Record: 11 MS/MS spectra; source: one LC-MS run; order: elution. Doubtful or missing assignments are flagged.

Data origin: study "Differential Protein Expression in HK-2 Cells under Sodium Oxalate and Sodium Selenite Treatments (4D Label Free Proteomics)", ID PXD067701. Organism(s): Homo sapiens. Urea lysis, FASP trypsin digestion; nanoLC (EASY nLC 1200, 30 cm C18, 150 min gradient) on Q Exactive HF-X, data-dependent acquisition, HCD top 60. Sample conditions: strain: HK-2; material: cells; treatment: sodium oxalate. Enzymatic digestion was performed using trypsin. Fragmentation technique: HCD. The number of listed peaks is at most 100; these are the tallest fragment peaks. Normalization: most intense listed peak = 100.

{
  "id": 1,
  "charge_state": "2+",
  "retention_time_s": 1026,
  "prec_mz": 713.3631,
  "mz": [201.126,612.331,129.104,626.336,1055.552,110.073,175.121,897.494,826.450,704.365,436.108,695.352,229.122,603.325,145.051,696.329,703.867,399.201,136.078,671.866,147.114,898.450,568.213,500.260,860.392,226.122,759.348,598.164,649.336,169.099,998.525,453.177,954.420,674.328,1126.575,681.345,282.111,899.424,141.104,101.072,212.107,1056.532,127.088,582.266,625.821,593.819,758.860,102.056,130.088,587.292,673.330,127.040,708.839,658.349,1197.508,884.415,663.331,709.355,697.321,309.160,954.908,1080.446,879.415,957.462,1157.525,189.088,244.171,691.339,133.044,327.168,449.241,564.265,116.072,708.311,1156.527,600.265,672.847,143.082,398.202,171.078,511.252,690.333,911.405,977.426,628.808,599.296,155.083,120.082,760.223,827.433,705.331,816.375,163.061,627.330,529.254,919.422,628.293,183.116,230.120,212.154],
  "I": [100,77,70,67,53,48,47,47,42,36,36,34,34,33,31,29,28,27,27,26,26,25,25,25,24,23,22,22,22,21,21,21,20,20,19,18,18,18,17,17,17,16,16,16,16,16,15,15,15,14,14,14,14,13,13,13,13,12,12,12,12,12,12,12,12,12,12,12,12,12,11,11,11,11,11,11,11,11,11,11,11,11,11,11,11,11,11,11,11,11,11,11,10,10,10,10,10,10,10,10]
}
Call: DSPAGTALSPSGHTK
Assignment confidence: near certain, 99%
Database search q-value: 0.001
Interpreted peaks:
y1: 147.114
y6: 626.336
y8: 826.450
y9: 897.494
y9++: 449.241
y10: 998.525
y11: 1055.552
y12: 1126.575
y13++: 612.331
b7: 600.265
y1-H2O: 129.104
y1-NH3: 130.088
y7-H2O: 695.352
y7-NH3: 696.329
y13-H2O++: 603.325
b3-H2O: 282.111
b7-H2O: 582.266
b10-H2O: 879.415
precursor-H2O++: 704.365
int PAG: 226.122
int PAGT: 327.168
H immonium: 110.073

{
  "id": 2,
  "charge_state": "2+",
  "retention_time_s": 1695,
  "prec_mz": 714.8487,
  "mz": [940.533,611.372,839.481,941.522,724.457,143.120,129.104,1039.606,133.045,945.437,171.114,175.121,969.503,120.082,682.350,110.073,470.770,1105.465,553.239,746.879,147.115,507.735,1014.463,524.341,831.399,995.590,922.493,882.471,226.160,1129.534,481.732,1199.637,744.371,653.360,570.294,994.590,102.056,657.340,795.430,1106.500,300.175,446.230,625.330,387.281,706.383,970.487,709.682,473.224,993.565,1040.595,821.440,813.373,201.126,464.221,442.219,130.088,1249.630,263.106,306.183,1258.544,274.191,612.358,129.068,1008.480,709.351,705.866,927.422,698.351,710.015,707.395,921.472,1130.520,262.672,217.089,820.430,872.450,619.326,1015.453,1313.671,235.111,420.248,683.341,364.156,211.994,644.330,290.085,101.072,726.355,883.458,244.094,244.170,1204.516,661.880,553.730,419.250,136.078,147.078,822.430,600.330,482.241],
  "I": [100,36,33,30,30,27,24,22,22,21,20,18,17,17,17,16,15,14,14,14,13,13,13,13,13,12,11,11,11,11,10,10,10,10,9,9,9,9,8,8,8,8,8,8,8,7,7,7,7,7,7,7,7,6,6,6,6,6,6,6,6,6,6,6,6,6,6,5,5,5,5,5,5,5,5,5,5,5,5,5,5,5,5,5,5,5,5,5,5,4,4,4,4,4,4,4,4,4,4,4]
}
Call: GIEC(+57.02)SSISDYAVK
Assignment confidence: very likely, 90%
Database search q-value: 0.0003
Interpreted peaks:
y1: 147.115
y6: 682.350
y7: 795.430
y8: 882.471
y9: 969.503
y10: 1129.534
b2: 171.114
y1-H2O: 129.104
y1-NH3: 130.088
a2: 143.120
E immonium: 102.056
C(cam) immonium: 133.045
Y immonium: 136.078

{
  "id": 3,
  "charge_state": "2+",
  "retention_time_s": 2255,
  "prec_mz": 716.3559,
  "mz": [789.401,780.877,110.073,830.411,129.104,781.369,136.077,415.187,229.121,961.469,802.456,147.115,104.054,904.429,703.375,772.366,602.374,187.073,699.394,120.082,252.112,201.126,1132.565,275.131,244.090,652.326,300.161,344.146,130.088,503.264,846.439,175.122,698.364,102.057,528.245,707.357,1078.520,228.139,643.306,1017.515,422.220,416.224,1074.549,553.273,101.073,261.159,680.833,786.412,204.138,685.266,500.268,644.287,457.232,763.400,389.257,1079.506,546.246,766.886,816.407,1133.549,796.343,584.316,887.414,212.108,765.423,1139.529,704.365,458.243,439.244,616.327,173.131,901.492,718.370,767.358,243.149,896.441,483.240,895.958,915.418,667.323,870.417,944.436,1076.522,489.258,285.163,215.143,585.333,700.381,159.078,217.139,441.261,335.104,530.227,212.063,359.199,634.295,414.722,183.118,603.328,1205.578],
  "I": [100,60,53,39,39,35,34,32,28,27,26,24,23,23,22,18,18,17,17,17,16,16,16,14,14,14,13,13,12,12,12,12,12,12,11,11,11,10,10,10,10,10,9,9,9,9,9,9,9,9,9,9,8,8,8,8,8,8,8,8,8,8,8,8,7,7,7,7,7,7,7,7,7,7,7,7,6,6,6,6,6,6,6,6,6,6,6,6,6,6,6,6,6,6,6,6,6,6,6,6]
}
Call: ADIDLDPGC(+57.02)TLNK
Assignment confidence: near certain, 99%
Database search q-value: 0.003
Interpreted peaks:
y1: 147.115
y2: 261.159
y7: 789.401
y8: 904.429
y9: 1017.515
y12++: 680.833
b2: 187.073
b3: 300.161
b4: 415.187
b6: 643.306
y1-H2O: 129.104
y1-NH3: 130.088
y2-H2O: 243.149
a2: 159.078
int DIDL: 457.232

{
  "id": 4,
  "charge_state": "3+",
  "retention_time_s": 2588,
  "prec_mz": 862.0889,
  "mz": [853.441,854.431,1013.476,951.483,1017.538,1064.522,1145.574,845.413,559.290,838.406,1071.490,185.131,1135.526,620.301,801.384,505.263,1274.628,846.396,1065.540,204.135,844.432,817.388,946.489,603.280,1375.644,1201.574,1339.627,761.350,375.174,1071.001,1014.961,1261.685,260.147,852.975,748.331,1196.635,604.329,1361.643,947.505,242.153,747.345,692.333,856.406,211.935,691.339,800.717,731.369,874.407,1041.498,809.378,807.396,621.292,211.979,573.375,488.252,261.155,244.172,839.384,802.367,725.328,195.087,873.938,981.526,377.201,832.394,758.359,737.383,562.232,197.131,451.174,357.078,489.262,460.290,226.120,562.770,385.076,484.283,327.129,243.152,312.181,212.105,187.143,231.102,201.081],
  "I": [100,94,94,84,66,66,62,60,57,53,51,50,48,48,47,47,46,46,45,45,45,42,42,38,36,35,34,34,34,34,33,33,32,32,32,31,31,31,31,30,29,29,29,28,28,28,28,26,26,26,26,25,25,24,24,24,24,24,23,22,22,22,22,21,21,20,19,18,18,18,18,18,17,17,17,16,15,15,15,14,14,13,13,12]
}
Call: AIMKDPDDHTVC(+57.02)HLLFAN(+0.98)QTEK
Assignment confidence: very likely, 90%
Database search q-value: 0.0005
Interpreted peaks:
y3: 377.201
y4: 505.263
y5: 620.301
y6: 691.339
y7: 838.406
y8: 951.483
y11: 1361.643
y17++: 1013.476
y18++: 1071.001
b2: 185.131
b5: 559.290
b10++: 562.770
b14++: 817.388
b15++: 873.938
b11-H2O++: 603.280
precursor-NH3+++: 856.406
int MKD: 375.174

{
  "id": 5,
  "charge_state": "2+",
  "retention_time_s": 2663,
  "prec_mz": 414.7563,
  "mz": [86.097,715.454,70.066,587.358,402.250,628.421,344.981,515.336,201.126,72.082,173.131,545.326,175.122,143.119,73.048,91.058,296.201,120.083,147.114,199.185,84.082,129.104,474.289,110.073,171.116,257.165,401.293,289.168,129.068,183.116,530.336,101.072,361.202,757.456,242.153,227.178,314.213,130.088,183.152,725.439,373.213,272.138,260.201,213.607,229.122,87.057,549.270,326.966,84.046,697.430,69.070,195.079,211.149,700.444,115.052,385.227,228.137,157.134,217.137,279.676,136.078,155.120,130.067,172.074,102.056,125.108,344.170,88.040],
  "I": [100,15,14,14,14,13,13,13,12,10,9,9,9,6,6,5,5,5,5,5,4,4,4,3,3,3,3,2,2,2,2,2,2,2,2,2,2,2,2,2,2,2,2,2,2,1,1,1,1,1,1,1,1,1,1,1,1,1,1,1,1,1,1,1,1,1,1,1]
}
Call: AGLGELLR
Assignment confidence: very likely, 85%
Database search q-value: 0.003
Interpreted peaks:
y1: 175.122
y3: 401.293
y4: 530.336
y5: 587.358
y6: 700.444
b2: 129.068
b3: 242.153
a2: 101.072
int GLG: 228.137
E-H2O immonium: 84.046
L/I immonium: 86.097
E immonium: 102.056

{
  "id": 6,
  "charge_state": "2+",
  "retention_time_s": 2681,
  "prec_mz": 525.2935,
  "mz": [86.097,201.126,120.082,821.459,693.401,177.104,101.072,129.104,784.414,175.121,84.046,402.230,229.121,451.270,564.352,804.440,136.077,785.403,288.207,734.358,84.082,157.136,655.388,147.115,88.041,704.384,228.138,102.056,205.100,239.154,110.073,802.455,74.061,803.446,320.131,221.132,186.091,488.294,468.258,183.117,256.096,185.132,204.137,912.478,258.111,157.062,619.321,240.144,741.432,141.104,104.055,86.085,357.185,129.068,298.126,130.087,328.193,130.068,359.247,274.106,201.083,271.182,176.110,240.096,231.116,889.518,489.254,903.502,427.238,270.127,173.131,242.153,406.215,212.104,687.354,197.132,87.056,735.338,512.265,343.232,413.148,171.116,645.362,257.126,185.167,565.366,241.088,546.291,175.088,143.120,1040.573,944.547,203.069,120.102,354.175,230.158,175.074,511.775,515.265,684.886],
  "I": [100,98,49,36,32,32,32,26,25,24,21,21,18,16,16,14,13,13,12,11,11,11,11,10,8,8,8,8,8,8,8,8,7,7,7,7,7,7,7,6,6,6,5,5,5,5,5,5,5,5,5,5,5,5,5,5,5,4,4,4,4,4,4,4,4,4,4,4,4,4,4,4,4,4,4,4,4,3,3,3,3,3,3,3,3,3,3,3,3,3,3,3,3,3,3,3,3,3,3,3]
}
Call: DIQELYIR
Assignment confidence: near certain, 99%
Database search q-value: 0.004
Interpreted peaks:
y1: 175.121
y2: 288.207
y3: 451.270
y4: 564.352
y5: 693.401
y6: 821.459
b2: 229.121
b3: 357.185
y2-NH3: 271.182
y6-H2O: 803.446
y6-NH3: 804.440
y6-H2O++: 402.230
a1: 88.041
a2: 201.126
int IQ: 242.153
int QE: 258.111
E-H2O immonium: 84.046
L/I immonium: 86.097
Q immonium: 101.072
E immonium: 102.056
Y immonium: 136.077

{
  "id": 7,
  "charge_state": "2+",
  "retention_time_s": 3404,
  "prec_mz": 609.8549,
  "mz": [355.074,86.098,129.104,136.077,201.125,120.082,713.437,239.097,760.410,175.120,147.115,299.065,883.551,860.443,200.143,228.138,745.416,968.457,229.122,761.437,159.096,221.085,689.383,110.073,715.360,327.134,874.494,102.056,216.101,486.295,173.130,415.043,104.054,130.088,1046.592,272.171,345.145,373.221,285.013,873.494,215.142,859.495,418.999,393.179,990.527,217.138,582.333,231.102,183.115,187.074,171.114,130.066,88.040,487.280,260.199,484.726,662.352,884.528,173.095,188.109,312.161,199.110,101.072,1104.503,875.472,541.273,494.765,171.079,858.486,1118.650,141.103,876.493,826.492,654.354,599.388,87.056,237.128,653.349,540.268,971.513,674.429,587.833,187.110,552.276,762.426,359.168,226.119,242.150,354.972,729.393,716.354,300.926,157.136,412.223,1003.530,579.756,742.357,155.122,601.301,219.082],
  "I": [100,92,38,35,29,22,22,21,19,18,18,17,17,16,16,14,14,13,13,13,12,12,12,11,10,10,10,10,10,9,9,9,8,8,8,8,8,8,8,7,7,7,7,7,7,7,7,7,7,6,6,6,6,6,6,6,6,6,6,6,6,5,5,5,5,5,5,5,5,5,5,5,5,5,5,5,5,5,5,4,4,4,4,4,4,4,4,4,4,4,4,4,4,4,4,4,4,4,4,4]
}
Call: ATYGINIITPR
Assignment confidence: very likely, 95%
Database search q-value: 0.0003
Interpreted peaks:
y1: 175.120
y2: 272.171
y3: 373.221
y4: 486.295
y5: 599.388
y6: 713.437
y8: 883.551
y9: 1046.592
b2: 173.095
b4: 393.179
b7-NH3: 716.354
L/I immonium: 86.098
N immonium: 87.056
Y immonium: 136.077

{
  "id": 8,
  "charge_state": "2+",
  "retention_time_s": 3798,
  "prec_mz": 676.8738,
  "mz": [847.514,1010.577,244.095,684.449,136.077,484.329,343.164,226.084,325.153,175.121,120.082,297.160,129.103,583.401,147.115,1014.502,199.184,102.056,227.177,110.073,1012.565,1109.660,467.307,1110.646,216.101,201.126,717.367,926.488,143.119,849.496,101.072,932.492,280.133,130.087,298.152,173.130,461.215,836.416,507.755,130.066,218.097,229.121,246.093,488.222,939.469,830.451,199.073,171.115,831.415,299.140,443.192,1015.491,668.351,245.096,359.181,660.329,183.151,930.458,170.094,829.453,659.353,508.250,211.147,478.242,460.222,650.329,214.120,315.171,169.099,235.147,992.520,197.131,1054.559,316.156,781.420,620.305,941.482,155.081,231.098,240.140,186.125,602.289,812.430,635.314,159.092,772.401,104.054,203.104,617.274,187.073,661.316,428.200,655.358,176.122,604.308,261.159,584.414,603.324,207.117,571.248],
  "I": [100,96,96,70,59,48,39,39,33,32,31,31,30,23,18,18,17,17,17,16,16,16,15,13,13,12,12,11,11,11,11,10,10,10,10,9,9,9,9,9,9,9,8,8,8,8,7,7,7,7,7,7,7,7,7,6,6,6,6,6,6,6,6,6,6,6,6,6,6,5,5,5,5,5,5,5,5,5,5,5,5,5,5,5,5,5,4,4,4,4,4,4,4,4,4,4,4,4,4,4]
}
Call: ENVYYTVPLVR
Assignment confidence: near certain, 99%
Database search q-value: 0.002
Interpreted peaks:
y1: 175.121
y4: 484.329
y5: 583.401
y6: 684.449
y7: 847.514
y8: 1010.577
b2: 244.095
b3: 343.164
y4-NH3: 467.307
b2-H2O: 226.084
b3-H2O: 325.153
b4-H2O: 488.222
a1: 102.056
a2: 216.101
a3: 315.171
int TV-CO: 173.130
int PL-CO: 183.151
int NV-CO: 186.125
int VP: 197.131
int TV: 201.126
int PL: 211.147
int NV: 214.120
Y immonium: 136.077

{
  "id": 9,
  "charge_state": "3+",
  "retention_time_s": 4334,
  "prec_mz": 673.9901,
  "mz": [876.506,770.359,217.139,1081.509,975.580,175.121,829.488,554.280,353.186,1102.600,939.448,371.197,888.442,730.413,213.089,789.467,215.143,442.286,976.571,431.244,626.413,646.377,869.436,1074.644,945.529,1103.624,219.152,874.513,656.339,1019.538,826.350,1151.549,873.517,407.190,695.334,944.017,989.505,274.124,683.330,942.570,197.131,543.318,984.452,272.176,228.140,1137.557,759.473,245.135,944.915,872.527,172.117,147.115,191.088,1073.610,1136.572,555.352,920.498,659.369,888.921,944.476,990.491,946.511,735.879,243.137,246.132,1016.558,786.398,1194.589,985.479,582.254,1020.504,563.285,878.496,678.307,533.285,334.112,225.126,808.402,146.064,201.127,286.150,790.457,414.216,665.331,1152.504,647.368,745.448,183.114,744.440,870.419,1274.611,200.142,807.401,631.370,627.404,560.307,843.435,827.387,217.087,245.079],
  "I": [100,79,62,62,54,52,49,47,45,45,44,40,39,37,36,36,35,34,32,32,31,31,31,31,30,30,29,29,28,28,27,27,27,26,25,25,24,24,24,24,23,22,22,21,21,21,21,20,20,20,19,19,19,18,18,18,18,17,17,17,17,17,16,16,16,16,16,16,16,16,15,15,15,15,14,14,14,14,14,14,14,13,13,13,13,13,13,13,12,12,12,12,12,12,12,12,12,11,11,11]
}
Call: MLNSNHELPDVSEFMTR
Assignment confidence: near certain, 99%
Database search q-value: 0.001
Interpreted peaks:
y1: 175.121
y4: 554.280
y5: 683.330
y6: 770.359
y7: 869.436
y8: 984.452
y9: 1081.509
y10: 1194.589
b2: 245.135
b7: 826.350
b8: 939.448
b10: 1151.549
a2: 217.139

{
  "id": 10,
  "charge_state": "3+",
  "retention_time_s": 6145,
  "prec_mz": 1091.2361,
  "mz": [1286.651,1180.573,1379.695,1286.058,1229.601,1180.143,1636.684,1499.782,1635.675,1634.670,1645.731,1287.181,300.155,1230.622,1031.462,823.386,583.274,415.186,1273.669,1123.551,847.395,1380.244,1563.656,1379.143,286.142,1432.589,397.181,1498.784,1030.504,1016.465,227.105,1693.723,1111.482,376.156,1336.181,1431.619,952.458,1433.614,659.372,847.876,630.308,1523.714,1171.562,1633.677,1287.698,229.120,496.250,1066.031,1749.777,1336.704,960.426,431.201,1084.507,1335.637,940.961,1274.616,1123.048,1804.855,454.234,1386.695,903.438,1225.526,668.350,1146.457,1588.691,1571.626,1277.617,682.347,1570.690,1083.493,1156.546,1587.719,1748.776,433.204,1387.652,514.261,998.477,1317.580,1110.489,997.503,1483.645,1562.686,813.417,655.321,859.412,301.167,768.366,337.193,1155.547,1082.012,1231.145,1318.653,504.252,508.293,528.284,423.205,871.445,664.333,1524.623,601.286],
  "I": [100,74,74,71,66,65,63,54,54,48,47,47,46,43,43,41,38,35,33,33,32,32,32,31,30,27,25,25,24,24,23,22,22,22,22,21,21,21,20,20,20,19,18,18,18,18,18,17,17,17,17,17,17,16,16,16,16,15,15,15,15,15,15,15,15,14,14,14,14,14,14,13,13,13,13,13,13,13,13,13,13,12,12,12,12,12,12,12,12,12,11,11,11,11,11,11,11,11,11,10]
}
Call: EVGEVSVLVNN(+0.98)AGVVSGHHLLEC(+57.02)PDELIER
Assignment confidence: toss-up, 55%
Also possible: EVGEVSVLVN(+0.98)NAGVVSGHHLLEC(+57.02)PDELIER (long shot, 35%)
Interpreted peaks, taking the likeliest candidate:
y5: 659.372
y7: 871.445
y11: 1386.695
y14++: 859.412
y15: 1804.855
y16++: 952.458
y18++: 1030.504
y19++: 1066.031
y20++: 1123.551
y21++: 1180.573
y23++: 1286.651
y24++: 1336.181
y25++: 1379.695
b2: 229.120
b3: 286.142
b4: 415.186
b5: 514.261
b6: 601.286
y21-H2O++: 1171.562
y23-H2O++: 1277.617
b5-H2O: 496.250
b6-H2O: 583.274
b7-H2O: 682.347

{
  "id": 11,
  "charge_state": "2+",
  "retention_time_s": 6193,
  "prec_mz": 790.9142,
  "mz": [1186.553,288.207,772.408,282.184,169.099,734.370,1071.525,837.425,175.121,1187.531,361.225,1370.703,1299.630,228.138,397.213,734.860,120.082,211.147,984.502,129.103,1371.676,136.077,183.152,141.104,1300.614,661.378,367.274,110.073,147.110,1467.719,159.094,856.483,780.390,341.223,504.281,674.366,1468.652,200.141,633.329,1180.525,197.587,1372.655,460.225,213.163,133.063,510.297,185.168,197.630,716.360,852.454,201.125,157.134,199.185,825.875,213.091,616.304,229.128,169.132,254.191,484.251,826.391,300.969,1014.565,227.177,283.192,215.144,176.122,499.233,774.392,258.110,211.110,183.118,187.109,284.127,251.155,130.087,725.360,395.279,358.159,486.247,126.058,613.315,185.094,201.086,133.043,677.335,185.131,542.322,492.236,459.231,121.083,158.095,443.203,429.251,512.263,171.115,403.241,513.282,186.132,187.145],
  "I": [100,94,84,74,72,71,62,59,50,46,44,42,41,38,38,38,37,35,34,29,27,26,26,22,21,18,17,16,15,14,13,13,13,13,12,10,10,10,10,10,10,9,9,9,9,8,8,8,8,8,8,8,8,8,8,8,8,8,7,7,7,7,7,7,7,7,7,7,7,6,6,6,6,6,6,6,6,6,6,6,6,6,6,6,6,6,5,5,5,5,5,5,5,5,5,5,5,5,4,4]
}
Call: IPAIDSFGFETDLR
Assignment confidence: near certain, 99%
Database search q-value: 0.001
Interpreted peaks:
y1: 175.121
y2: 288.207
y3: 403.241
y4: 504.281
y5: 633.329
y6: 780.390
y7: 837.425
y8: 984.502
y9: 1071.525
y10: 1186.553
y11: 1299.630
y13: 1467.719
y13++: 734.370
b2: 211.147
b3: 282.184
b5: 510.297
y1-NH3: 158.095
y5-NH3: 616.304
y12-NH3++: 677.335
y13-H2O++: 725.360
a2: 183.152
a3: 254.191
int PA-CO: 141.104
int AI-CO: 157.134
int PA: 169.099
int AI: 185.131
int PAID: 397.213
F immonium: 120.082
y1 iso1: 176.122